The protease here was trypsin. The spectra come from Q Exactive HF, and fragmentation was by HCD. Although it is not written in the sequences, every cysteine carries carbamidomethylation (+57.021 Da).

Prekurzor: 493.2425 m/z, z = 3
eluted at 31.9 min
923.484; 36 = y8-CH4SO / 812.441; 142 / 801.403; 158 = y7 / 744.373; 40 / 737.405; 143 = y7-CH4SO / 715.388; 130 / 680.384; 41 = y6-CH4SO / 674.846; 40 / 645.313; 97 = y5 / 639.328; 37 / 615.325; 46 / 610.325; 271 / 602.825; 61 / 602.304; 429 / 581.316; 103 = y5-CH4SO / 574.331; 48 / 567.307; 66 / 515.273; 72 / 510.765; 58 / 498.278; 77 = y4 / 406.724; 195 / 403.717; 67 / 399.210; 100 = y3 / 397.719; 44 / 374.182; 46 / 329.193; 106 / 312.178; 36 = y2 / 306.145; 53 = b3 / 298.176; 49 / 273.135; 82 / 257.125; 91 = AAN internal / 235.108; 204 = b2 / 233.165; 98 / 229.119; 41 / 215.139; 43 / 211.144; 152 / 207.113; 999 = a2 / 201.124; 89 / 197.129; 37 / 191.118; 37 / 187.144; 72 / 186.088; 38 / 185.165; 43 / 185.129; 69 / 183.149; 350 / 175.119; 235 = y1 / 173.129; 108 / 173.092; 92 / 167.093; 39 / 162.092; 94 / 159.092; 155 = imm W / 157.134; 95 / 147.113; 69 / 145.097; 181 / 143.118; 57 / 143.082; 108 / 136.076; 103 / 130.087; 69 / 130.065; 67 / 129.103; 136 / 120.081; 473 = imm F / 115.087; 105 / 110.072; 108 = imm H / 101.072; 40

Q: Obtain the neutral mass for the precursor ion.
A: M = (m/z − 1.00728) × 3 = 1476.706 Da.

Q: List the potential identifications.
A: SFAANWGVM[+15.9949]VSHR (firm)

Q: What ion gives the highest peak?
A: At m/z 207.113: a2, corresponding to the first 2 residues (SF), charge 1+, minus CO.

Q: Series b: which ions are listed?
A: b2 and b3.

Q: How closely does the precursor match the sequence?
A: The calculated value is m/z 493.2383, and the resulting error is +8.4 ppm.

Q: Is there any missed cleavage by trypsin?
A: No.